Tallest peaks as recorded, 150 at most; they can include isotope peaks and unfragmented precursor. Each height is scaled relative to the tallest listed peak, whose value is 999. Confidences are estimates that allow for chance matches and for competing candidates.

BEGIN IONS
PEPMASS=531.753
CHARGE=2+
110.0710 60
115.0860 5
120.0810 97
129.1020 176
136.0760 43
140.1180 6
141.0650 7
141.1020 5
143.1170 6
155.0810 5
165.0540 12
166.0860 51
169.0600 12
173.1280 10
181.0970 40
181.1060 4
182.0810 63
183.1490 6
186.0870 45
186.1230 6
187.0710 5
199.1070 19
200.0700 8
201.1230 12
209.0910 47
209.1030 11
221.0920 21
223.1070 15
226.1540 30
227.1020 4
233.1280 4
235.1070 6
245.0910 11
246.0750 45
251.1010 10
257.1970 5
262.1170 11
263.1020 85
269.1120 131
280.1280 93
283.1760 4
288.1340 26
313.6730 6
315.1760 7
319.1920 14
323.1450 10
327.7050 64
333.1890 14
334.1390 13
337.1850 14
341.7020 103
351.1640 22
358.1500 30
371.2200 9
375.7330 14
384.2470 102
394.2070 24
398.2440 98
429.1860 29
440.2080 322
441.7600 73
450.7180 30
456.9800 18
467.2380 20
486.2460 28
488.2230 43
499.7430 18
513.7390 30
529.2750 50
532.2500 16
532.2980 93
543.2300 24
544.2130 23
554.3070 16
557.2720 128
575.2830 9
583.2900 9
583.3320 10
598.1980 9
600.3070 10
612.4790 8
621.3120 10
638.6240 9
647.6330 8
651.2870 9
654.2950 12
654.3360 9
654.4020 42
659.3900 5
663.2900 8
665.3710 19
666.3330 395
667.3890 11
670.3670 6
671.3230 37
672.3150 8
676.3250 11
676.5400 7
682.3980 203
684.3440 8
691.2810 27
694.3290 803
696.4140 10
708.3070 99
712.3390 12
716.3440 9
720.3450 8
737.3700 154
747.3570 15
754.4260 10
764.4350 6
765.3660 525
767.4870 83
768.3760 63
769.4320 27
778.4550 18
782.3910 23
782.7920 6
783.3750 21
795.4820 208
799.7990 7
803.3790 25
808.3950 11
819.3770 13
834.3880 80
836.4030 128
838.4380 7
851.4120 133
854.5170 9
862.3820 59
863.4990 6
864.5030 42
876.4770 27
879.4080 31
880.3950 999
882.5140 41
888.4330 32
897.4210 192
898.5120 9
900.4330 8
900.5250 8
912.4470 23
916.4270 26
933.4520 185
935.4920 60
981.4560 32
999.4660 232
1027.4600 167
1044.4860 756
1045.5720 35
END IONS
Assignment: EPKGYHANF (prob. 0.99)
Molecular formula: C49H67N13O14 | Monoisotopic mass: 1061.4930 Da | Explained intensity: 48% | Backbone bonds with an ion: 8 of 8 | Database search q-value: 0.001 | From protein: Transforming growth factor beta-1 proprotein (TGFB1, P01137) | Location: 313-321 | Neutral mass: 1061.491 Da | Order taken from the database: none
Peak assignments: 166.0860 = y1, 280.1280 = y2, 351.1640 = y3, 488.2230 = y4, 651.2870 = y5, 708.3070 = y6, 836.4030 = y7, 933.4520 = y8, 227.1020 = b2, 575.2830 = b5, 712.3390 = b6, 783.3750 = b7, 897.4210 = b8, 262.1170 = y2-H2O, 263.1020 = y2-NH3, 334.1390 = y3-NH3, 691.2810 = y6-NH3, 819.3770 = y7-NH3, 916.4270 = y8-NH3, 209.0910 = b2-H2O, 337.1850 = b3-H2O, 394.2070 = b4-H2O, 557.2720 = b5-H2O, 694.3290 = b6-H2O, 765.3660 = b7-H2O, 879.4080 = b8-H2O, 880.3950 = b8-NH3, 440.2080 = b8-H2O 2+, 199.1070 = a2, 684.3440 = a6, 181.1060 = internal HA-CO, 186.0870 = internal AN, 186.1230 = internal KG, 209.1030 = internal HA, 221.0920 = internal GY, 226.1540 = internal PK, 283.1760 = internal PKG, 323.1450 = internal HAN, 358.1500 = internal GYH, 429.1860 = internal GYHA, 486.2460 = internal KGYH, 654.3360 = internal PKGYHA, 110.0710 = imm. H, 120.0810 = imm. F, 136.0760 = imm. Y

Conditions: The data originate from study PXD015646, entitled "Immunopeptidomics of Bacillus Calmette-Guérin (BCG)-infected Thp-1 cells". Enzyme field: none; sample not digested. What were the spectra measured on? Orbitrap Fusion Lumos.